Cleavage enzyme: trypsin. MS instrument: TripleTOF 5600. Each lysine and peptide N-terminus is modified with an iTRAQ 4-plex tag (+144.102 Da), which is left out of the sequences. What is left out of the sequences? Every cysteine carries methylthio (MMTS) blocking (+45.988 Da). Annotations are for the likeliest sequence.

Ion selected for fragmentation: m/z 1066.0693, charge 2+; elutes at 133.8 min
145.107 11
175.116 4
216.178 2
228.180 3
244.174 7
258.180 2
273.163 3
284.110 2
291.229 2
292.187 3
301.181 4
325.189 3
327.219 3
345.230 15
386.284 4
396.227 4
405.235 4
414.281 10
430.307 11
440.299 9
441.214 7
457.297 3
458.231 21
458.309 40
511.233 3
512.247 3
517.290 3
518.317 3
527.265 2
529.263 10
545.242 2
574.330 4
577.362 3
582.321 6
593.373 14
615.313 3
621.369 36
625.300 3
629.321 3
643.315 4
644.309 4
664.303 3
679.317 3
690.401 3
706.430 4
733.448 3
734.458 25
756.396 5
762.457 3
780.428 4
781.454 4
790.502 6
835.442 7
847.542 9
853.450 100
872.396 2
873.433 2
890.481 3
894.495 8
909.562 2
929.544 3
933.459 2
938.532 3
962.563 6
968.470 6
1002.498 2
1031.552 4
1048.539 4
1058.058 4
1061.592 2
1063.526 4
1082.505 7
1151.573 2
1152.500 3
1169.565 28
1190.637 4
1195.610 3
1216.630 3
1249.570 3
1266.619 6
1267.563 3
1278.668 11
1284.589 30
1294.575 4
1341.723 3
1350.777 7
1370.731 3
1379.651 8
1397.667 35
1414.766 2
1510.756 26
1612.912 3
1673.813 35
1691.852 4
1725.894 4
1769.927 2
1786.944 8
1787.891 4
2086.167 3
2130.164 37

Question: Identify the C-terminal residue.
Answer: R (arginine).

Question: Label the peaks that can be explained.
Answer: 175.116 y1+, 458.231 y4+, 529.263 y5+, 643.315 y6+, 756.396 y7+, 853.450 y8+, 968.470 y9+, 1082.505 y10+, 1169.565 y11+, 1284.589 y12+, 1397.667 y13+, 1510.756 y14+, 1673.813 y15+, 244.174 b1+, 345.230 b2+, 458.309 b3+, 621.369 b4+, 734.458 b5+, 847.542 b6+, 962.563 b7+, 1278.668 b10+, 441.214 y4-NH3+, 512.247 y5-NH3+, 625.300 y6-H2O+, 835.442 y8-H2O+, 1267.563 y12-NH3+, 1379.651 y13-H2O+, 327.219 b2-H2O+, 440.299 b3-H2O+, 430.307 a3+, 593.373 a4+, 325.189 internal PLN, 396.227 internal PLNA

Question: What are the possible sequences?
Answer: {"VTLYLLDSNDPLNAPADR": "very strong, 99%"}